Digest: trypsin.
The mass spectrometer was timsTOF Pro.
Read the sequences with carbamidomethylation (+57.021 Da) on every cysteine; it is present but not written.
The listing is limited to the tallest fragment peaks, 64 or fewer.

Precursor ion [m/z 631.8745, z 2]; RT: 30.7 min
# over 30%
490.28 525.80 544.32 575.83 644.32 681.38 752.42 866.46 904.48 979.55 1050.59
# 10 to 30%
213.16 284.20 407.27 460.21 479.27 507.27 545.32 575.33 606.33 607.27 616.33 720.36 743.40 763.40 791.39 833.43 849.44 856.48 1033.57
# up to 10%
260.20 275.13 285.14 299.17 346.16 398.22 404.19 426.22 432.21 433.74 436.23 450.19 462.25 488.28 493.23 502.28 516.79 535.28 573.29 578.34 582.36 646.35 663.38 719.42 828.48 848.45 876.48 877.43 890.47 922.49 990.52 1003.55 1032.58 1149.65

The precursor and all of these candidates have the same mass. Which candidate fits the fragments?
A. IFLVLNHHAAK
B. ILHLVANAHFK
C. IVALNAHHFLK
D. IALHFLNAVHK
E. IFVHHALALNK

C.

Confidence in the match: confident
Matched peaks: y2 (260.20) | y3 (407.27) | y4 (544.32) | y5 (681.38) | y6 (752.42) | y7 (866.46) | y7(2+) (433.74) | y8 (979.55) | y8(2+) (490.28) | y9 (1050.59) | y9(2+) (525.80) | y10 (1149.65) | y10(2+) (575.33) | b2 (213.16) | b3 (284.20) | b6 (582.36) | b7 (719.42) | b8 (856.48) | b9 (1003.55) | b9(2+) (502.28) | y7-NH3 (849.44) | y9-NH3 (1033.57) | a8 (828.48) | HH internal (275.13) | HF internal (285.14) | ALN internal (299.17) | AHH internal (346.16) | HFL internal (398.22) | LNAH internal (436.23) | NAHH internal (460.21) | AHHF internal (493.23) | HHFL internal (535.28) | y10(2+) isotope (575.83)